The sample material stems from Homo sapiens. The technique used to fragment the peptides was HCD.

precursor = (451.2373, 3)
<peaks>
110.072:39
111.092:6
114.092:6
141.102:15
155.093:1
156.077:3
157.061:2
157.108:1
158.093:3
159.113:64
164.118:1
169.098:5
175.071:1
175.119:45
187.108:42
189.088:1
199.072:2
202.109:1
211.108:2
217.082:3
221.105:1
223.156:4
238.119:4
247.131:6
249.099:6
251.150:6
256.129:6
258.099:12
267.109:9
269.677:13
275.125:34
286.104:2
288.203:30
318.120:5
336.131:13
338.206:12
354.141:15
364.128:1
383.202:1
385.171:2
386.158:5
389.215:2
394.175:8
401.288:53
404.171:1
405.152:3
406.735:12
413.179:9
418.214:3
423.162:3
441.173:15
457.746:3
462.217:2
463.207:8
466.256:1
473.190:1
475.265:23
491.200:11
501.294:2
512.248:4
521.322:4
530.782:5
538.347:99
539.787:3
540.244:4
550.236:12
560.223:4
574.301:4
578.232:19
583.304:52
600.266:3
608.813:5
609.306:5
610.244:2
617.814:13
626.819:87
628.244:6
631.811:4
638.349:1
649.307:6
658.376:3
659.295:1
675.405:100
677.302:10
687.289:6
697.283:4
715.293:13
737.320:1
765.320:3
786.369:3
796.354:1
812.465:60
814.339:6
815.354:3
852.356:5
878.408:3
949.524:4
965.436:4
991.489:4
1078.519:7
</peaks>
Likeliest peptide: VSSEHHHHILR 99%
Mods: none
Formula: C58H90N22O16
Calculated mass: 1350.6905 Da
Precursor mass error: -0.3 ppm
Protein match: Sarcoplasmic reticulum histidine-rich calcium-binding protein (HRC, P23327)
Location: 169-179
Protein's organism: Homo sapiens
Observed mass: 1350.690 Da
Identified fragments:
y1 +R	175.12
y2 +L	288.20
y3 +I	401.29
y4 +H	538.35
y4 2+	269.68
y5 +H	675.41
y5 2+	338.21
y6 +H	812.47
y6 2+	406.74
y7 +H	949.52
y7 2+	475.27
y8 2+ +E	539.79
y9 2+ +S	583.30
y10 2+ +S	626.82
y10 3+	418.21
b2 +VS	187.11
b5 +SEH	540.24
b6 +H	677.30
y1-H2O	157.11
y1-NH3	158.09
y4-NH3	521.32
y5-NH3	658.38
y8-H2O 2+	530.78
y9-H2O 2+	574.30
y10-H2O 2+	617.81
b2-H2O	169.10
b3-H2O	256.13
b4-H2O	385.17
b6-H2O	659.30
b7-H2O	796.35
a2	159.11
a5	512.25
a6	649.31
int. SS-H2O	157.06
int. SS	175.07
int. SE-CO	189.09
int. SE-H2O	199.07
int. SE	217.08
int. HI-CO	223.16
int. HH-CO	247.13
int. EH-H2O	249.10
int. HI	251.15
int. EH	267.11
int. HH	275.13
int. SEH-H2O	336.13
int. SEH	354.14
int. EHH-H2O	386.16
int. EHH	404.17
int. SSEH	441.17
int. SEHH	491.20
int. HHIL	501.29
imm(H)	110.07